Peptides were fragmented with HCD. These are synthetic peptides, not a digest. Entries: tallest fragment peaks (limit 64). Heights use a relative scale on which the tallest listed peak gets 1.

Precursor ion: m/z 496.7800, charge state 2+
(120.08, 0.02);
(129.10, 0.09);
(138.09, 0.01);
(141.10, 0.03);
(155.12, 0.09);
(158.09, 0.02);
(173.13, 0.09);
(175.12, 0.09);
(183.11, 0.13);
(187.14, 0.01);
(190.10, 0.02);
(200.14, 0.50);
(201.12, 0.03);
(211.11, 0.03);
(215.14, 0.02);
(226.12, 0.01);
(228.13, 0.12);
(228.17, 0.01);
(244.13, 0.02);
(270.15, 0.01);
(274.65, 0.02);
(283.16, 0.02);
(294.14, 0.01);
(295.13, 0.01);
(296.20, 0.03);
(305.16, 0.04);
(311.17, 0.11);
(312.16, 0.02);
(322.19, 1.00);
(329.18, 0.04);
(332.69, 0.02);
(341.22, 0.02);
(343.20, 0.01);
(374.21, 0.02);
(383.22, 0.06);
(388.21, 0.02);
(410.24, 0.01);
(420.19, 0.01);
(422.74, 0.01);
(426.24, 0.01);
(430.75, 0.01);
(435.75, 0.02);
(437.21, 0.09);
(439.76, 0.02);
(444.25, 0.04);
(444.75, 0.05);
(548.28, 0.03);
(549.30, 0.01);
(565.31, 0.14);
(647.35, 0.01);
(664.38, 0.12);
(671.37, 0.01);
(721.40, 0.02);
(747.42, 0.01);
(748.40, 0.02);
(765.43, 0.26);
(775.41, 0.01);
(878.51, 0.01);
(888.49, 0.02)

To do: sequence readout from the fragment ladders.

The precursor has m/z 496.7800 and charge 2+, which gives a neutral mass of 991.545 Da.

Reading the y ions from the C-terminus, with water plus a proton (19.018) as the start:
y1 175.12: +156.10 = R
y2 322.19: +147.07 = F
y3 437.21: +115.02 = D
y4 565.31: +128.10 = K
y5 664.38: +99.07 = V
y6 765.43: +101.05 = T
y7 878.51: +113.08 = L/I
MH+ - last y ion: 114.04 = N

Starting from a proton (1.007), the b series reads from the N-terminus:
b2 228.13: +227.12 = a gap, perhaps A + R, or L/I + N, or Q + V
b3 329.18: +101.05 = T
b? 671.37: +342.19 = a gap, perhaps R + W
Spacing between the final b ion and MH+ minus water: 303.17 = a gap, perhaps F + R

The match is NLTVKDFR (calculated mass 991.545 Da). The masses do not tell L from I, so that choice is not read from the ladders.

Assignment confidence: 99%
Matched peaks: 175.12 -> y1; 322.19 -> y2; 437.21 -> y3; 565.31 -> y4; 283.16 -> y4++; 664.38 -> y5; 332.69 -> y5++; 765.43 -> y6; 383.22 -> y6++; 878.51 -> y7; 439.76 -> y7++; 228.13 -> b2; 329.18 -> b3; 671.37 -> b6; 158.09 -> y1-NH3; 305.16 -> y2-NH3; 420.19 -> y3-NH3; 548.28 -> y4-NH3; 274.65 -> y4-NH3++; 647.35 -> y5-NH3; 747.42 -> y6-H2O; 748.40 -> y6-NH3; 374.21 -> y6-H2O++; 430.75 -> y7-H2O++; 211.11 -> b2-NH3; 311.17 -> b3-H2O; 312.16 -> b3-NH3; 410.24 -> b4-H2O; 200.14 -> a2; 173.13 -> int. TV-CO; 183.11 -> int. TV-H2O; 187.14 -> int. LT-CO; 201.12 -> int. TV; 215.14 -> int. LT; 228.17 -> int. VK; 244.13 -> int. KD; 343.20 -> int. VKD; 444.25 -> int. TVKD; 120.08 -> imm. F